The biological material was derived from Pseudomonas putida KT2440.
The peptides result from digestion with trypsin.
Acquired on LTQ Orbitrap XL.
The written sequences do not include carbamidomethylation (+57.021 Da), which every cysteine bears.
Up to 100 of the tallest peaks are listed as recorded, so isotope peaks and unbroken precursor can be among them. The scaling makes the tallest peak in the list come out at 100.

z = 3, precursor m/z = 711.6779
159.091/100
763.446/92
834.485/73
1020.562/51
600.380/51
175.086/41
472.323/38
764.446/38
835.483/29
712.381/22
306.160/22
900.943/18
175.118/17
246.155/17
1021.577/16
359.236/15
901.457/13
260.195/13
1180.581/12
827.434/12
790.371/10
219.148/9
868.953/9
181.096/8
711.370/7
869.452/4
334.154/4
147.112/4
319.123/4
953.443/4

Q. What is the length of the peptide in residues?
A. The peptide has 17 residues.

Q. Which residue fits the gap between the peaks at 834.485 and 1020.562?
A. They sit 186.077 apart, and that matches tryptophan (W) (residue mass 186.079).

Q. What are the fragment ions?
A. 175.12 y1 +R, 246.16 y2 +A, 359.24 y3 +I, 472.32 y4 +L, 600.38 y5 +Q, 763.45 y6 +Y, 834.49 y7 +A, 1020.56 y8 +W, 1180.58 y9 +C, 790.37 b7, 953.44 b8 +Y, 219.15 a2, 159.09 Imm-W, 764.45 y6 iso1, 835.48 y7 iso1

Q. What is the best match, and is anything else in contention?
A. FVEQQSAYCWAYQLIAR (prob. 99%)

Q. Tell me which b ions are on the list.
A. b7 and b8.

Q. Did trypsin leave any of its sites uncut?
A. No missed sites.

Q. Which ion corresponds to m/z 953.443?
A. At m/z 953.443 the ion is b8, which denotes the first 8 residues (FVEQQSAY), charge 1+.

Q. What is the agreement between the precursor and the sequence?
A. The deviation from the calculated m/z of 711.6789 is -1.4 ppm.